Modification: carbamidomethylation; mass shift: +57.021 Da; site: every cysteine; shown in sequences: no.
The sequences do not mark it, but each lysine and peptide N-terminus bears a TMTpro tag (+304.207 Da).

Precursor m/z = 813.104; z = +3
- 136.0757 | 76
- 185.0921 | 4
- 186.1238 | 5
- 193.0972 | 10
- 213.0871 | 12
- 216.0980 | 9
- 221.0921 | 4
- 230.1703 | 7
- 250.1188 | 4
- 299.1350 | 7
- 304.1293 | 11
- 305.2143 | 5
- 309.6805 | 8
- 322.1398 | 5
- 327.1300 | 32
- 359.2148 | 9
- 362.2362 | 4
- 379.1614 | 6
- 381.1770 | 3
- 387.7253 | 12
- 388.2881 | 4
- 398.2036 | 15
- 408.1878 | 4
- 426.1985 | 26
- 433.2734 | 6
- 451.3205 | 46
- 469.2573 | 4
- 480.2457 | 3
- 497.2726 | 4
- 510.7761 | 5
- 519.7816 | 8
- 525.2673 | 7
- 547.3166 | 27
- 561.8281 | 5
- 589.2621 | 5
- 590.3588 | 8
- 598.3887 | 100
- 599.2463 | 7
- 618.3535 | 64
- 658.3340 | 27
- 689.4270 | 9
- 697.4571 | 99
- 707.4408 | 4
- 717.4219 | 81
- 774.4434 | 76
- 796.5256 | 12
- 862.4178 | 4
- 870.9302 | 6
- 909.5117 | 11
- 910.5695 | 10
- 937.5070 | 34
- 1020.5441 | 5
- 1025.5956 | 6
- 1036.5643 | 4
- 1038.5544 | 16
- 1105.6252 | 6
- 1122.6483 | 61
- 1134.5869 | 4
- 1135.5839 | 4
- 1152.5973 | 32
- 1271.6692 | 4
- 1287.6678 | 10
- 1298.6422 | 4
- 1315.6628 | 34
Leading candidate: GANAVGYTNYPDNVVFK, secure, 99%
Formula: C99[13C]14H171N23[15N]4O32
Calculated monoisotopic mass: 2436.2935 Da
Matched intensity: 86%
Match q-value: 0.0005
Order not fixed by the main ion series: none
What each peak is: Imm-Y (136.08), internal-PD-CO (185.09), internal-GY-CO (193.10), internal-PD (213.09), internal-TN (216.10), internal-GY (221.09), internal-GYT-H2O (304.13), cleaved tag (305.21), internal-GYT (322.14), internal-PDN (327.13), b1 (362.24), internal-YTN (379.16), internal-PDNV (426.20), b2 (433.27), y1 (451.32), internal-PDNVV (525.27), b3 (547.32), y7 2+ (561.83), a4 (590.36), y2 (598.39), b4 (618.35), a5 (689.43), y3 (697.46), b5 (717.42), b6 (774.44), y4 (796.53), a7 (909.51), y5 (910.57), b7 (937.51), b8-H2O (1020.54), y6 (1025.60), b8 (1038.55), y7-NH3 (1105.63), y7 (1122.65), b9-H2O (1134.59), b9-H2O isotope (1135.58), b9 (1152.60), a10 (1287.67), b10-NH3 (1298.64), b10 (1315.66)

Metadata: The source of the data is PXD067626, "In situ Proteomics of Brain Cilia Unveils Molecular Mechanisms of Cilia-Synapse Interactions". Organism: Mus musculus. Sample details: extract: streptavidin-enriched biotinylated proteins; fraction: fraction 8. Enzyme: trypsin. Ion dissociation was performed by HCD.